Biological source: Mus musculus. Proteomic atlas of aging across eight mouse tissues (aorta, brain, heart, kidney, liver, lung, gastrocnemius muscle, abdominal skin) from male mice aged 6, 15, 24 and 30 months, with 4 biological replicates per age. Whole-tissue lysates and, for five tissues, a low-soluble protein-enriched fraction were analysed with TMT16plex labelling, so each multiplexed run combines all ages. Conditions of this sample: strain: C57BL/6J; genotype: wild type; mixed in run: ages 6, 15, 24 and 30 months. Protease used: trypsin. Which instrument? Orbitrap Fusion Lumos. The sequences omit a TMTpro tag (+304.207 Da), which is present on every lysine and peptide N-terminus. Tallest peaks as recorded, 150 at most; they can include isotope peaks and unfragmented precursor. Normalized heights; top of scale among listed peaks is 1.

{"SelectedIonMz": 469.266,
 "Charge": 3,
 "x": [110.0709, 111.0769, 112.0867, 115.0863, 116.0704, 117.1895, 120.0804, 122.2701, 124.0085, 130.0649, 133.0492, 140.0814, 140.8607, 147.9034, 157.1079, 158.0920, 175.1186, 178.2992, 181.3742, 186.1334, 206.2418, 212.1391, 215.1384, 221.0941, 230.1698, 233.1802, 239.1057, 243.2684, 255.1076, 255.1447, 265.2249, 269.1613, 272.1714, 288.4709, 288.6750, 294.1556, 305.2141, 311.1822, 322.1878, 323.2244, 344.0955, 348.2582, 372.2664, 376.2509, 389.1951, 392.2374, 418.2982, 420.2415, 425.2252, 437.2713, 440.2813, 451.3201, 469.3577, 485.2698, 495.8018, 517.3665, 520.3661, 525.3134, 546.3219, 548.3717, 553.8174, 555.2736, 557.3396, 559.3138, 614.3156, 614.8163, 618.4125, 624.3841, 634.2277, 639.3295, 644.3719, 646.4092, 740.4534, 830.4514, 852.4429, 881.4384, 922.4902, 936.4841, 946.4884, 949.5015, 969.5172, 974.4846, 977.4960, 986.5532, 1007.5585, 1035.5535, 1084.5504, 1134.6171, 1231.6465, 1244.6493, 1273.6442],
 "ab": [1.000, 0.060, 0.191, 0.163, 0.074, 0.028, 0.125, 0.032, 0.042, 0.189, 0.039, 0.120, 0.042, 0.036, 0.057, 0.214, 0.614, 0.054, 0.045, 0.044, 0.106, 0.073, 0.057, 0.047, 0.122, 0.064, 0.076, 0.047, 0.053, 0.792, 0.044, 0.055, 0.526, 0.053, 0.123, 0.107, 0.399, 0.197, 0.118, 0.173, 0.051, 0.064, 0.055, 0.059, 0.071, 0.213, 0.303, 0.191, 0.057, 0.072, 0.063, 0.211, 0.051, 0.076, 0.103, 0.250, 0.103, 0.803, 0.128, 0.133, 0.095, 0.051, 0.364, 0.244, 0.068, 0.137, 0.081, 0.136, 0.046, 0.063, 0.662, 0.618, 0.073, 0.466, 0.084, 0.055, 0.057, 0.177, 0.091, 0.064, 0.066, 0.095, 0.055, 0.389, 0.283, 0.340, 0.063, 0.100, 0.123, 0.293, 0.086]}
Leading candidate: DRWSSVVPR - 99%
PTMs: only the fixed ones
Molecular formula: C56[13C]7H101N17[15N]2O17
Share of listed intensity explained: 42%
Backbone bonds with an ion: 8 of 8
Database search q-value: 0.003
Protein match: Transient receptor potential cation channel subfamily V member 4 (Trpv4, Q9EPK8)
Taxon: Mus musculus
Observed mass: 1404.776 Da
Peak labels: 255.1447 [y2-NH3], 644.3719 [y6], 175.1186 [y1], 272.1714 [y2], 830.4514 [y7], 305.2141 [cleaved tag], 986.5532 [y8], 557.3396 [y5], 1035.5535 [b6], 1007.5585 [a6], 559.3138 [b2-NH3], 158.0920 [y1-NH3], 420.2415 [b1], 112.0867 [Imm-R-NH3], 936.4841 [b5], 288.6750 [b2^2], 1134.6171 [b7], 485.2698 [y8-NH3^2], 969.5172 [y8-NH3], 157.1079 [y1-H2O]